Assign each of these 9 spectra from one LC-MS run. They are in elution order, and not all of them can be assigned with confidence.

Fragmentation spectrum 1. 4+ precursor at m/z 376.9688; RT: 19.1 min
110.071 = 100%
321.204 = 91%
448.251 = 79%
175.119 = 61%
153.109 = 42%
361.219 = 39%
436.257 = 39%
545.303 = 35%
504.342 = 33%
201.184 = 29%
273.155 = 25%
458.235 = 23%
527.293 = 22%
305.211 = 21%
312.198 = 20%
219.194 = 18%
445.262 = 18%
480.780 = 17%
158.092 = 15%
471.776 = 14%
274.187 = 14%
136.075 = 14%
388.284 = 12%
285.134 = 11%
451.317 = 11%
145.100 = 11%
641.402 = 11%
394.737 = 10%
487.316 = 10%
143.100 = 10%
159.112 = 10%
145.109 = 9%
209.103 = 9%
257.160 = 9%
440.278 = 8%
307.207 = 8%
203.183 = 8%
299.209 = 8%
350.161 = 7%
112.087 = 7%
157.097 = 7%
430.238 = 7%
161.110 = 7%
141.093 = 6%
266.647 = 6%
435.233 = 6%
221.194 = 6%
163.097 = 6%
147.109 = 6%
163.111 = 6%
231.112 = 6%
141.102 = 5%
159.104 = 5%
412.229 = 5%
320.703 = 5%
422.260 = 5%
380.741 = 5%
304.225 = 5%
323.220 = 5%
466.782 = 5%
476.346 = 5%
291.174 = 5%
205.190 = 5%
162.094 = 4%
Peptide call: [+304.2054]-KAHFTAPSSVR (0.50); or K[+304.2054]AHFTAPSSVR (0.50)
Same sequence; the site is what is uncertain.
Identified fragments (best match):
110.071 = 100% immonium H
321.204 = 91% b3^2
448.251 = 79% y4
175.119 = 61% y1
153.109 = 42% unknown
361.219 = 39% y3
436.257 = 39% b5-18^2
545.303 = 35% y5
504.342 = 33% b2
201.184 = 29% unknown
273.155 = 25% y5^2
458.235 = 23% unknown
527.293 = 22% y5-18
305.211 = 21% intact tag
312.198 = 20% b3-18^2
219.194 = 18% unknown
445.262 = 18% b5^2
480.780 = 17% b6^2
158.092 = 15% y1-17
471.776 = 14% b6-18^2
274.187 = 14% y2
136.075 = 14% unknown
388.284 = 12% unknown
285.134 = 11% int HF
451.317 = 11% unknown
145.100 = 11% unknown
641.402 = 11% b3
394.737 = 10% b4^2
487.316 = 10% b2-17
143.100 = 10% unknown
159.112 = 10% unknown
145.109 = 9% unknown
209.103 = 9% int AH
257.160 = 9% y2-17
440.278 = 8% unknown
307.207 = 8% unknown
203.183 = 8% unknown
299.209 = 8% unknown
350.161 = 7% unknown
112.087 = 7% immonium R-17
157.097 = 7% unknown
430.238 = 7% y4-18
161.110 = 7% unknown
141.093 = 6% unknown
266.647 = 6% unknown
435.233 = 6% unknown
221.194 = 6% unknown
163.097 = 6% unknown
147.109 = 6% unknown
163.111 = 6% unknown
231.112 = 6% unknown
141.102 = 5% unknown
159.104 = 5% unknown
412.229 = 5% unknown
320.703 = 5% unknown
422.260 = 5% unknown
380.741 = 5% unknown
304.225 = 5% unknown
323.220 = 5% unknown
466.782 = 5% unknown
476.346 = 5% a2
291.174 = 5% unknown
205.190 = 5% unknown
162.094 = 4% unknown

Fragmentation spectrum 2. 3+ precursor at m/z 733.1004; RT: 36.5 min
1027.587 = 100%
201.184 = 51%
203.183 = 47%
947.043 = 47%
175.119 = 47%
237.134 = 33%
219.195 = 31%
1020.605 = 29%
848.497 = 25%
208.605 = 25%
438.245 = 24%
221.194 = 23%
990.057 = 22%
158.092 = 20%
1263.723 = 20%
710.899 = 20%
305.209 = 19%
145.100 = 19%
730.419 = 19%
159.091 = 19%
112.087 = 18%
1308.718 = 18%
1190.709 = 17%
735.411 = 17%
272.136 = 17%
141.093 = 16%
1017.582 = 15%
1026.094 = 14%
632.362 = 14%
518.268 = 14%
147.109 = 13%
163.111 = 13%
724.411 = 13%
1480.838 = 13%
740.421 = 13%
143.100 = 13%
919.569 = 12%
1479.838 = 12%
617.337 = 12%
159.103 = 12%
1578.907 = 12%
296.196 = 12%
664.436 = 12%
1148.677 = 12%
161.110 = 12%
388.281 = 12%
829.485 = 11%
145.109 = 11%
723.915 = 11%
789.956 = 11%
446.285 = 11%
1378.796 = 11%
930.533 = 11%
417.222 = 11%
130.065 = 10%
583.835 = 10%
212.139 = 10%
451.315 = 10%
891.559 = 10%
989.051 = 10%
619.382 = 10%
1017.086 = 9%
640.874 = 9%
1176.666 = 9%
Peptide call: [+304.2054]-KWVTSTGIENIGK[+304.2054]R (0.55); or K[+304.2054]WVTSTGIENIGK[+304.2054]R (0.40)
Same sequence; the site is what is uncertain.
Identified fragments (best match):
1027.587 = 100% unknown
201.184 = 51% unknown
203.183 = 47% unknown
947.043 = 47% unknown
175.119 = 47% y1
237.134 = 33% unknown
219.195 = 31% unknown
1020.605 = 29% y6
848.497 = 25% unknown
208.605 = 25% unknown
438.245 = 24% unknown
221.194 = 23% unknown
990.057 = 22% unknown
158.092 = 20% y1-17
1263.723 = 20% unknown
710.899 = 20% unknown
305.209 = 19% intact tag
145.100 = 19% unknown
730.419 = 19% unknown
159.091 = 19% immonium W
112.087 = 18% immonium R-17
1308.718 = 18% unknown
1190.709 = 17% y8
735.411 = 17% unknown
272.136 = 17% unknown
141.093 = 16% unknown
1017.582 = 15% unknown
1026.094 = 14% unknown
632.362 = 14% unknown
518.268 = 14% unknown
147.109 = 13% unknown
163.111 = 13% unknown
724.411 = 13% unknown
1480.838 = 13% y11 13C
740.421 = 13% y11^2
143.100 = 13% unknown
919.569 = 12% unknown
1479.838 = 12% y11
617.337 = 12% unknown
159.103 = 12% unknown
1578.907 = 12% y12
296.196 = 12% unknown
664.436 = 12% y3
1148.677 = 12% unknown
161.110 = 12% unknown
388.281 = 12% unknown
829.485 = 11% unknown
145.109 = 11% unknown
723.915 = 11% unknown
789.956 = 11% y12^2
446.285 = 11% y5^2
1378.796 = 11% y10
930.533 = 11% unknown
417.222 = 11% unknown
130.065 = 10% unknown
583.835 = 10% unknown
212.139 = 10% unknown
451.315 = 10% unknown
891.559 = 10% y5
989.051 = 10% unknown
619.382 = 10% b2
1017.086 = 9% unknown
640.874 = 9% unknown
1176.666 = 9% unknown

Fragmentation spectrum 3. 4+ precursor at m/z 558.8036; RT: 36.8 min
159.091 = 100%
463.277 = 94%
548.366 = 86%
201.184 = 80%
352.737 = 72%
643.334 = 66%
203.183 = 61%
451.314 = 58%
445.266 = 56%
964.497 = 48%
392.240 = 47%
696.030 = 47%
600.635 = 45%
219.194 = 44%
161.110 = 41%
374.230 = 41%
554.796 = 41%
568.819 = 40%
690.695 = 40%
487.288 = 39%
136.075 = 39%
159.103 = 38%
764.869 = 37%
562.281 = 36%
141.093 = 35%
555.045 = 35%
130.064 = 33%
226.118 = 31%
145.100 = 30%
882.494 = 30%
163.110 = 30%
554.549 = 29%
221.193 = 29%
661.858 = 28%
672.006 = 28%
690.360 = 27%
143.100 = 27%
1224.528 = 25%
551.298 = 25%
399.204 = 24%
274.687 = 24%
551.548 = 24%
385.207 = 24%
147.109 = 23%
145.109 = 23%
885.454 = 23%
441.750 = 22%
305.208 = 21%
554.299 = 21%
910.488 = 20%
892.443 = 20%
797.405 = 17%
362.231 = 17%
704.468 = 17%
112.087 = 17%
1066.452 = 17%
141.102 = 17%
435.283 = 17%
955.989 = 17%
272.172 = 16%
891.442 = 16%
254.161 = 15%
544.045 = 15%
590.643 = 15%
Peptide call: unknown

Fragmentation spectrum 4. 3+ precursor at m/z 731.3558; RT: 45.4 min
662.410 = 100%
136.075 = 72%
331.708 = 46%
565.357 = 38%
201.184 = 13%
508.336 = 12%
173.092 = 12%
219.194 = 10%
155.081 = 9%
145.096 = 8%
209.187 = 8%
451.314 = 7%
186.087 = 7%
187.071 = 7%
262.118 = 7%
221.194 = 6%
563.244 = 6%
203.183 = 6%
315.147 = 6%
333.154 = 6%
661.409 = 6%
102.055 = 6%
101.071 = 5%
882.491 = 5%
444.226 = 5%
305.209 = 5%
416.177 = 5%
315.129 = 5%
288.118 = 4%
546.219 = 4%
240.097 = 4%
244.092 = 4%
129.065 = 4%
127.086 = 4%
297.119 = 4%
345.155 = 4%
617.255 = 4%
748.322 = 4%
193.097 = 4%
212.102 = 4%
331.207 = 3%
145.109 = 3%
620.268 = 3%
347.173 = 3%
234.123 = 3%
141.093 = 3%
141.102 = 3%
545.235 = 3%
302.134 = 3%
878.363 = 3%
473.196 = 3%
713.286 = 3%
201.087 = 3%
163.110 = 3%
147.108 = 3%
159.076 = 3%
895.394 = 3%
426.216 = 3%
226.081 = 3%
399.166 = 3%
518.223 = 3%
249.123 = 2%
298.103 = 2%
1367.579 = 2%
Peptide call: TAENFANFTGEQGYPGGK[+304.2054] (0.99)
Elemental formula: C90[13C]7H142N25[15N]O32; Matched intensity: 78%; Protein match: Chlorophyll a-b binding protein, chloroplastic (LOC123189406, W5AY52); Residues: 178-195
Identified fragments:
662.410 = 100% y4
136.075 = 72% immonium Y
331.708 = 46% y4^2
565.357 = 38% y3
201.184 = 13% unknown
508.336 = 12% y2
173.092 = 12% b2
219.194 = 10% unknown
155.081 = 9% b2-18
145.096 = 8% a2
209.187 = 8% unknown
451.314 = 7% y1
186.087 = 7% int AN
187.071 = 7% int GE
262.118 = 7% int NF
221.194 = 6% unknown
563.244 = 6% b5
203.183 = 6% unknown
315.147 = 6% unknown
333.154 = 6% int NFA
661.409 = 6% unknown
102.055 = 6% immonium E
101.071 = 5% immonium Q
882.491 = 5% y6
444.226 = 5% unknown
305.209 = 5% intact tag
416.177 = 5% b4
315.129 = 5% int AEN
288.118 = 4% int TGE
546.219 = 4% b5-17
240.097 = 4% unknown
244.092 = 4% int EN
129.065 = 4% unknown
127.086 = 4% unknown
297.119 = 4% int AEN-18
345.155 = 4% unknown
617.255 = 4% b6-17
748.322 = 4% b7
193.097 = 4% unknown
212.102 = 4% int PGG
331.207 = 3% unknown
145.109 = 3% unknown
620.268 = 3% unknown
347.173 = 3% unknown
234.123 = 3% int NF-28
141.093 = 3% unknown
141.102 = 3% unknown
545.235 = 3% b5-18
302.134 = 3% b3
878.363 = 3% b8-17
473.196 = 3% unknown
713.286 = 3% unknown
201.087 = 3% int AE
163.110 = 3% unknown
147.108 = 3% unknown
159.076 = 3% int TG
895.394 = 3% b8
426.216 = 3% unknown
226.081 = 3% int EN-18
399.166 = 3% unknown
518.223 = 3% unknown
249.123 = 2% int FT
298.103 = 2% unknown
1367.579 = 2% b13

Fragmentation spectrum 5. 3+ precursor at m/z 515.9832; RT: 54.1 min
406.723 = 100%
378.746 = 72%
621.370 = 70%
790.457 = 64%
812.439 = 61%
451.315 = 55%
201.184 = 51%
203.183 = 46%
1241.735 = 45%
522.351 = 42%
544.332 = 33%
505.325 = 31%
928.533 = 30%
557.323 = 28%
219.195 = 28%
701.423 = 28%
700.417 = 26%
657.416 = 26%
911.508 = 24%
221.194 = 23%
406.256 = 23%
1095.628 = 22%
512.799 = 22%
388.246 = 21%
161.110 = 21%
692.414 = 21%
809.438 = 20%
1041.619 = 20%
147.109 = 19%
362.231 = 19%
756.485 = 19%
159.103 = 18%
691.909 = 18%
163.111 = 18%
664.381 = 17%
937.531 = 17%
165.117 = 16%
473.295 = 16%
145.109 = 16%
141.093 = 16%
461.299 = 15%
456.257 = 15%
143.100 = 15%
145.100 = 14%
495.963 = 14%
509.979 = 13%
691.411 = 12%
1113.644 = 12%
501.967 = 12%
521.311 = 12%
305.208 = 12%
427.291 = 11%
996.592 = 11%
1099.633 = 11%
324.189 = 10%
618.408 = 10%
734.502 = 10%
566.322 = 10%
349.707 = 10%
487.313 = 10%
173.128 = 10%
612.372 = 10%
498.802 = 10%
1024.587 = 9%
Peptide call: [+304.2054]-TVLGDVLAK[+304.2054] plus a sodium ion in place of a proton (+21.982 Da), site not determined (0.90)
Identified fragments:
406.723 = 100% unknown
378.746 = 72% unknown
621.370 = 70% unknown
790.457 = 64% unknown
812.439 = 61% b5
451.315 = 55% y1
201.184 = 51% unknown
203.183 = 46% unknown
1241.735 = 45% unknown
522.351 = 42% y2
544.332 = 33% unknown
505.325 = 31% b2
928.533 = 30% y6
557.323 = 28% unknown
219.195 = 28% unknown
701.423 = 28% unknown
700.417 = 26% unknown
657.416 = 26% b4-18
911.508 = 24% b6
221.194 = 23% unknown
406.256 = 23% b1
1095.628 = 22% b8
512.799 = 22% y7-17^2
388.246 = 21% unknown
161.110 = 21% unknown
692.414 = 21% unknown
809.438 = 20% unknown
1041.619 = 20% y7
147.109 = 19% unknown
362.231 = 19% unknown
756.485 = 19% unknown
159.103 = 18% unknown
691.909 = 18% unknown
163.111 = 18% unknown
664.381 = 17% unknown
937.531 = 17% unknown
165.117 = 16% unknown
473.295 = 16% unknown
145.109 = 16% unknown
141.093 = 16% unknown
461.299 = 15% unknown
456.257 = 15% y6-17^2
143.100 = 15% unknown
145.100 = 14% unknown
495.963 = 14% unknown
509.979 = 13% prec-18^3
691.411 = 12% unknown
1113.644 = 12% unknown
501.967 = 12% unknown
521.311 = 12% y7^2
305.208 = 12% intact tag
427.291 = 11% unknown
996.592 = 11% a7
1099.633 = 11% unknown
324.189 = 10% unknown
618.408 = 10% b3
734.502 = 10% y4
566.322 = 10% unknown
349.707 = 10% unknown
487.313 = 10% b2-18
173.128 = 10% unknown
612.372 = 10% unknown
498.802 = 10% unknown
1024.587 = 9% b7

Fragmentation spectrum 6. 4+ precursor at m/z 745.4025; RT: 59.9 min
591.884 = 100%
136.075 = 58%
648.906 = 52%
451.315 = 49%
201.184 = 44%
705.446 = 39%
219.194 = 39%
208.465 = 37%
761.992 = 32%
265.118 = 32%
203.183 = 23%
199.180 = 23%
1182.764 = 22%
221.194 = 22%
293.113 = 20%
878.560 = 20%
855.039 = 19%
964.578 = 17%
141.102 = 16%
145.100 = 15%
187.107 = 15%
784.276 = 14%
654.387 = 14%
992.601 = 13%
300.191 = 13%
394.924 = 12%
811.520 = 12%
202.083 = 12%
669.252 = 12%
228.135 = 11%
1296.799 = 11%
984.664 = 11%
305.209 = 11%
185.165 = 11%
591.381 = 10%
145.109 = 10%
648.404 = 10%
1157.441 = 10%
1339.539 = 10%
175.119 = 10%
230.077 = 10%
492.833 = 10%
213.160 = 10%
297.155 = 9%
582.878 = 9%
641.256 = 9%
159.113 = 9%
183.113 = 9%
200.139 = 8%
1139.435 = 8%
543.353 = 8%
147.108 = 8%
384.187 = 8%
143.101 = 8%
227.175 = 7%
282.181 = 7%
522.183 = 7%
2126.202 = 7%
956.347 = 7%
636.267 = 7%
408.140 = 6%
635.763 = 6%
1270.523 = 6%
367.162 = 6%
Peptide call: YEDNFDATSNLSVIINPTTK[+304.2054]K[+304.2054] (0.99)
Elemental formula: C118[13C]14H212N32[15N]2O43; Matched intensity: 66%
Identified fragments:
591.884 = 100% y5^2
136.075 = 58% immonium Y
648.906 = 52% y6^2
451.315 = 49% y1
201.184 = 44% unknown
705.446 = 39% y7^2
219.194 = 39% unknown
208.465 = 37% unknown
761.992 = 32% y8^2
265.118 = 32% a2
203.183 = 23% unknown
199.180 = 23% int II-28
1182.764 = 22% y5
221.194 = 22% unknown
293.113 = 20% b2
878.560 = 20% unknown
855.039 = 19% y10^2
964.578 = 17% unknown
141.102 = 16% unknown
145.100 = 15% unknown
187.107 = 15% int SV
784.276 = 14% b6
654.387 = 14% unknown
992.601 = 13% unknown
300.191 = 13% int LSV
394.924 = 12% y5^3
811.520 = 12% y9^2
202.083 = 12% int SN
669.252 = 12% b5
228.135 = 11% int NL
1296.799 = 11% y6
984.664 = 11% y3
305.209 = 11% intact tag
185.165 = 11% int VI-28
591.381 = 10% unknown
145.109 = 10% unknown
648.404 = 10% unknown
1157.441 = 10% b10
1339.539 = 10% b12-18
175.119 = 10% unknown
230.077 = 10% int DN
492.833 = 10% y3^2
213.160 = 10% int VI
297.155 = 9% unknown
582.878 = 9% y5-18^2
641.256 = 9% a5
159.113 = 9% int SV-28
183.113 = 9% unknown
200.139 = 8% int NL-28
1139.435 = 8% b10-18
543.353 = 8% y4^2
147.108 = 8% unknown
384.187 = 8% unknown
143.101 = 8% unknown
227.175 = 7% int II
282.181 = 7% int LSV-18
522.183 = 7% b4
2126.202 = 7% unknown
956.347 = 7% b8
636.267 = 7% unknown
408.140 = 6% b3
635.763 = 6% unknown
1270.523 = 6% b11
367.162 = 6% unknown

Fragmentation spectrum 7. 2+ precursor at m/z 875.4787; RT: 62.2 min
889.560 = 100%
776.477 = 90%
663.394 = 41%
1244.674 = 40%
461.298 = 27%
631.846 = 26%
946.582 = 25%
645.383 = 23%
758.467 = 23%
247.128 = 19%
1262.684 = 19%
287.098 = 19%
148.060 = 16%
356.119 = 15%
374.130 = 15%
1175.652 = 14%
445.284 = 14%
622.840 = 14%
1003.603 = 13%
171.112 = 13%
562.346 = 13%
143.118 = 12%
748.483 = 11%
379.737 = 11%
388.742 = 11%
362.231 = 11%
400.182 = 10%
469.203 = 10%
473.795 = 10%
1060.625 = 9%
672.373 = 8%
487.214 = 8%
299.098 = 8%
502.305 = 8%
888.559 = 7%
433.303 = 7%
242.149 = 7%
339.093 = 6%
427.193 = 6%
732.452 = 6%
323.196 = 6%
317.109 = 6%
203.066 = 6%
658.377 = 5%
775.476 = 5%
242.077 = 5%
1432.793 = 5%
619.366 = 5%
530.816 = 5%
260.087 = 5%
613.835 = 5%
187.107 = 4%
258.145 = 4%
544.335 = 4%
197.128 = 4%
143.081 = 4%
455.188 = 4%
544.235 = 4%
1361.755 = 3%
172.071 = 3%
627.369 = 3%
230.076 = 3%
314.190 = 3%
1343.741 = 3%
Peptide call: [+304.2054]-GVTTIIGGGDSVAAVE (0.99)
Elemental formula: C68[13C]7H128N19[15N]O27; Matched intensity: 72%
Identified fragments:
889.560 = 100% b6
776.477 = 90% b5
663.394 = 41% b4
1244.674 = 40% b11-18
461.298 = 27% b2
631.846 = 26% unknown
946.582 = 25% b7
645.383 = 23% b4-18
758.467 = 23% b5-18
247.128 = 19% y2
1262.684 = 19% b11
287.098 = 19% int GGGD
148.060 = 16% y1
356.119 = 15% unknown
374.130 = 15% unknown
1175.652 = 14% b10
445.284 = 14% unknown
622.840 = 14% unknown
1003.603 = 13% b8
171.112 = 13% int IG
562.346 = 13% b3
143.118 = 12% int IG-28
748.483 = 11% a5
379.737 = 11% unknown
388.742 = 11% unknown
362.231 = 11% b1
400.182 = 10% unknown
469.203 = 10% unknown
473.795 = 10% unknown
1060.625 = 9% b9
672.373 = 8% unknown
487.214 = 8% unknown
299.098 = 8% unknown
502.305 = 8% unknown
888.559 = 7% unknown
433.303 = 7% a2
242.149 = 7% int VAA
339.093 = 6% unknown
427.193 = 6% unknown
732.452 = 6% unknown
323.196 = 6% unknown
317.109 = 6% int GGDS
203.066 = 6% int DS
658.377 = 5% unknown
775.476 = 5% unknown
242.077 = 5% int GDS-18
1432.793 = 5% b13
619.366 = 5% unknown
530.816 = 5% unknown
260.087 = 5% int GDS
613.835 = 5% unknown
187.107 = 4% int SV
258.145 = 4% int SVA
544.335 = 4% b3-18
197.128 = 4% unknown
143.081 = 4% int AA
455.188 = 4% unknown
544.235 = 4% unknown
1361.755 = 3% b12
172.071 = 3% int GGG
627.369 = 3% unknown
230.076 = 3% int GGD
314.190 = 3% unknown
1343.741 = 3% b12-18

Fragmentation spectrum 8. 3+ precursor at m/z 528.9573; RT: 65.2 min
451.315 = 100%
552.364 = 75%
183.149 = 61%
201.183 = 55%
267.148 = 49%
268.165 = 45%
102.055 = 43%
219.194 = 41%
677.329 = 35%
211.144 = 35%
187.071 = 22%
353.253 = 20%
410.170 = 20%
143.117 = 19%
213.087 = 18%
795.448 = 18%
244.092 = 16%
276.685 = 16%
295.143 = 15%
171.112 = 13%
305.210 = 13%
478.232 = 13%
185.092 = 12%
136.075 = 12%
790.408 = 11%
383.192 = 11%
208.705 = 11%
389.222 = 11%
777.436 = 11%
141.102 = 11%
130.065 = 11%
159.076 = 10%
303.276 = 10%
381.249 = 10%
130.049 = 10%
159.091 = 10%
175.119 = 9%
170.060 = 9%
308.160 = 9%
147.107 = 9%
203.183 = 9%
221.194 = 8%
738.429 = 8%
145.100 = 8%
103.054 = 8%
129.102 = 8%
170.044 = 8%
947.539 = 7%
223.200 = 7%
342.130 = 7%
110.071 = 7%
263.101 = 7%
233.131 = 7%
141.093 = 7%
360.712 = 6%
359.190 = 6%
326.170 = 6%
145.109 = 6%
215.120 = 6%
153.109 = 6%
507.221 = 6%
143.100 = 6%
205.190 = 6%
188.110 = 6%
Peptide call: FFDPLGLGGETK[+304.2054] (0.99)
Elemental formula: C67[13C]7H113N16[15N]O21; Matched intensity: 49%; Protein match: Chlorophyll a-b binding protein, chloroplastic (LOC123189406, W5AY52); Residues: 196-207
Identified fragments:
451.315 = 100% y1
552.364 = 75% y2
183.149 = 61% unknown
201.183 = 55% unknown
267.148 = 49% a2
268.165 = 45% int PLG
102.055 = 43% immonium E
219.194 = 41% unknown
677.329 = 35% b6
211.144 = 35% unknown
187.071 = 22% unknown
353.253 = 20% unknown
410.170 = 20% b3
143.117 = 19% unknown
213.087 = 18% unknown
795.448 = 18% y5
244.092 = 16% int GGE
276.685 = 16% y2^2
295.143 = 15% b2
171.112 = 13% unknown
305.210 = 13% intact tag
478.232 = 13% unknown
185.092 = 12% unknown
136.075 = 12% unknown
790.408 = 11% b7
383.192 = 11% int DPLG
208.705 = 11% unknown
389.222 = 11% y5-18^2
777.436 = 11% y5-18
141.102 = 11% unknown
130.065 = 11% unknown
159.076 = 10% unknown
303.276 = 10% unknown
381.249 = 10% int PLGL
130.049 = 10% unknown
159.091 = 10% unknown
175.119 = 9% unknown
170.060 = 9% unknown
308.160 = 9% unknown
147.107 = 9% unknown
203.183 = 9% unknown
221.194 = 8% unknown
738.429 = 8% y4
145.100 = 8% unknown
103.054 = 8% unknown
129.102 = 8% unknown
170.044 = 8% unknown
947.539 = 7% y7-18
223.200 = 7% unknown
342.130 = 7% unknown
110.071 = 7% unknown
263.101 = 7% unknown
233.131 = 7% unknown
141.093 = 7% unknown
360.712 = 6% y4-18^2
359.190 = 6% unknown
326.170 = 6% int DPL
145.109 = 6% unknown
215.120 = 6% unknown
153.109 = 6% unknown
507.221 = 6% b4
143.100 = 6% unknown
205.190 = 6% unknown
188.110 = 6% unknown

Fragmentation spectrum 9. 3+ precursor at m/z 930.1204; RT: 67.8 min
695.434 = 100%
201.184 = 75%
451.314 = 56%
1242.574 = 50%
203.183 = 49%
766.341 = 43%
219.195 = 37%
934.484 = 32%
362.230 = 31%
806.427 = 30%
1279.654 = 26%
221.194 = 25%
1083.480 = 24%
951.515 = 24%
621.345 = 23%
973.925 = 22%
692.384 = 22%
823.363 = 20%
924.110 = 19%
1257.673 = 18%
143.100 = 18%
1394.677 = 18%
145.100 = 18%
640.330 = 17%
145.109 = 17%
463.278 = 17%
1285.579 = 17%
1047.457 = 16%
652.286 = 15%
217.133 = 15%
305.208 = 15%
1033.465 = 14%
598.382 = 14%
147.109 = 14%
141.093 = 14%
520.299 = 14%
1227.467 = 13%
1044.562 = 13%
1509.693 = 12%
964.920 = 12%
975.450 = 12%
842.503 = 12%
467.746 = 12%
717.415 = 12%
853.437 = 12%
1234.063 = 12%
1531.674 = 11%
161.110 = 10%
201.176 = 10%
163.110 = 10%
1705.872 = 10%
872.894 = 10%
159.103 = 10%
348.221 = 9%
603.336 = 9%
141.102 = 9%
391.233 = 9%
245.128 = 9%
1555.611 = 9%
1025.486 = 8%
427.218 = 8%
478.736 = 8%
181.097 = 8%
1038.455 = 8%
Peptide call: [+304.2054]-GTGTANQC[+45.9877]PTIDGGVDSFPFK[+304.2054] + a sodium ion in place of a proton (+21.982 Da) (site open) (0.90)
Identified fragments:
695.434 = 100% y3
201.184 = 75% unknown
451.314 = 56% y1
1242.574 = 50% unknown
203.183 = 49% unknown
766.341 = 43% unknown
219.195 = 37% unknown
934.484 = 32% b7
362.230 = 31% b1
806.427 = 30% b6
1279.654 = 26% unknown
221.194 = 25% unknown
1083.480 = 24% b8
951.515 = 24% unknown
621.345 = 23% b4
973.925 = 22% unknown
692.384 = 22% b5
823.363 = 20% unknown
924.110 = 19% prec-18^3
1257.673 = 18% y9
143.100 = 18% unknown
1394.677 = 18% prec^2
145.100 = 18% unknown
640.330 = 17% unknown
145.109 = 17% unknown
463.278 = 17% b2
1285.579 = 17% unknown
1047.457 = 16% unknown
652.286 = 15% unknown
217.133 = 15% unknown
305.208 = 15% intact tag
1033.465 = 14% unknown
598.382 = 14% y2
147.109 = 14% unknown
141.093 = 14% unknown
520.299 = 14% b3
1227.467 = 13% unknown
1044.562 = 13% y6
1509.693 = 12% unknown
964.920 = 12% unknown
975.450 = 12% unknown
842.503 = 12% y4
467.746 = 12% unknown
717.415 = 12% unknown
853.437 = 12% y13^2
1234.063 = 12% unknown
1531.674 = 11% b12
161.110 = 10% unknown
201.176 = 10% unknown
163.110 = 10% unknown
1705.872 = 10% y13
872.894 = 10% unknown
159.103 = 10% unknown
348.221 = 9% y3^2
603.336 = 9% b4-18
141.102 = 9% unknown
391.233 = 9% unknown
245.128 = 9% unknown
1555.611 = 9% unknown
1025.486 = 8% unknown
427.218 = 8% unknown
478.736 = 8% unknown
181.097 = 8% unknown
1038.455 = 8% unknown

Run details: Sample: Triticum aestivum. Near-isogenic wheat lines differing at the drought tolerance QTL qDSI.4B.1 on chromosome 4BS (tolerant versus susceptible isolines) were grown under well-watered or drought stress conditions, and flag leaves were sampled 7 days after anthesis. Leaf proteomes were compared by iTRAQ 8-plex labelling to find proteins behind the tolerance, with three biological replicates. Sample conditions: strain: near-isogenic line pair qDSI.4B.1-8; material: flag leaf; time: 7 days after anthesis; fraction: 8. Protease used: trypsin. MS instrument: Q Exactive HF.